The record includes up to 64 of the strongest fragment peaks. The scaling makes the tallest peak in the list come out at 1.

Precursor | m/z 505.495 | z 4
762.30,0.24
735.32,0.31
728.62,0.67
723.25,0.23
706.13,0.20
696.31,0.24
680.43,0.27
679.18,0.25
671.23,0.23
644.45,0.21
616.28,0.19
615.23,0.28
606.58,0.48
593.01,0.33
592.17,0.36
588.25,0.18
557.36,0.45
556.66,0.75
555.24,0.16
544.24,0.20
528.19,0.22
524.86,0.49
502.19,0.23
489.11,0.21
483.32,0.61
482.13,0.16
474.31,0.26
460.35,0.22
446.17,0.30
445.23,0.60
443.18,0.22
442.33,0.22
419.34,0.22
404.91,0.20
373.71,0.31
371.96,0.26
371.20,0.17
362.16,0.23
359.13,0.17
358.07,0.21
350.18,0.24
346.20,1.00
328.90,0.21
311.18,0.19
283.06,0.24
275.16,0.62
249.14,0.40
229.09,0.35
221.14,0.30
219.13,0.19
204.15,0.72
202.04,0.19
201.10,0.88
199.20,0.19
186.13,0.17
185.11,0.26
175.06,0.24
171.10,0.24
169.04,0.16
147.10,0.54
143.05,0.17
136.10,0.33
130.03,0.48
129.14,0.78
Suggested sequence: DLNKDHIEM(+15.99)VESM(+15.99)VAAGK
Chance of being right: 99%
Formula: C83H139N23O31S2; Calculated mass: 2017.9449 Da; Explained intensity: 39%; Backbone bonds with an ion: 9 of 17; Protein match: Adenosine 5'-monophosphoramidase HINT3 (Hint3, Q9CPS6); Taxon: Mus musculus; Precursor neutral mass: 2017.951 Da; Residues the ladder does not order: D1-L2, N3-H6, I7-E8, V10-M13
What each peak is: 129.14 y1-H2O | 147.10 y1 | 201.10 a2 | 204.15 y2 | 229.09 b2 | 275.16 y3 | 346.20 y4 | 362.16 b6 2+ | 404.91 y8 2+ or b10 3+ | 445.23 y5 | 483.32 b8 2+ | 528.19 y10 2+ | 556.66 b9 2+ | 592.17 y11 2+ or y6 | 723.25 b6

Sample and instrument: The sample material stems from Mus musculus. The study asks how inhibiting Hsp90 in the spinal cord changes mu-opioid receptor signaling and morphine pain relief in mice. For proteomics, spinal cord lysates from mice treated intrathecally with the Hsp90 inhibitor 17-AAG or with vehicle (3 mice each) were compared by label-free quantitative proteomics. Recorded for this sample: material: spinal cord lysate; extract: SDS-PAGE gel slice, in-gel trypsin digest. Recorded on Orbitrap Fusion Lumos. Fragment masses are of low resolution, good to about 0.5 m/z.